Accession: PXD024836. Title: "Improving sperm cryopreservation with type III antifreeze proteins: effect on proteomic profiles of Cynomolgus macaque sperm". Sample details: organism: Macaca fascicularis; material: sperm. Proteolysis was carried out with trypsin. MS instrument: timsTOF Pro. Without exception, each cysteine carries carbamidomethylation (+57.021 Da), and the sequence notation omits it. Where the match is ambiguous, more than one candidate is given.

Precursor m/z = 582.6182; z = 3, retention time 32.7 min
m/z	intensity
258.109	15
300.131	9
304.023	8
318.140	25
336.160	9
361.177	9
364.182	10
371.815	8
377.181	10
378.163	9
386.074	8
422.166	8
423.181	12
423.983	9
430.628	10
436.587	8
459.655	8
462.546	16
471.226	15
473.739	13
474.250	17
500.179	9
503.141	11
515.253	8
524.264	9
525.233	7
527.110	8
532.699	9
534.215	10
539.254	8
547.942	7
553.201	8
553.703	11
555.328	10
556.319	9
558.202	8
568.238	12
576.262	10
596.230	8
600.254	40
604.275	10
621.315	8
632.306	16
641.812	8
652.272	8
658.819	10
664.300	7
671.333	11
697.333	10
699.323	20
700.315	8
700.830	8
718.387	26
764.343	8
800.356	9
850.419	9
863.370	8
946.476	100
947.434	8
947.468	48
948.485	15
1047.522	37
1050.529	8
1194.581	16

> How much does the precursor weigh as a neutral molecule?
Multiplying (m/z − 1.00728) by 3 gives a neutral mass of 1744.833 Da.

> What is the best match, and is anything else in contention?
IYSTSFTPMYHAVTK
Confidence in the match: very high, 99%

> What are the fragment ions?
555.328  y5
718.387  y6
946.476  y8
473.739  y8²⁺
1047.522  y9
524.264  y9²⁺
1194.581  y10
364.182  b3
699.323  b6
700.315  b12²⁺
515.253  y9-H2O²⁺
632.306  y11-H2O²⁺
671.333  a6
423.181  internal STSF
600.254  internal PMYHA

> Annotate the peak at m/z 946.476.
mz=946.476; ion=y8; description=the last 8 residues (PMYHAVTK), charge 1+

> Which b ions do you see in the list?
b3, b6 and b12.

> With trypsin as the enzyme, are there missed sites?
There are none.

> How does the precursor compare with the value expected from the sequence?
Theory gives m/z 582.6238; the error is then -9.5 ppm.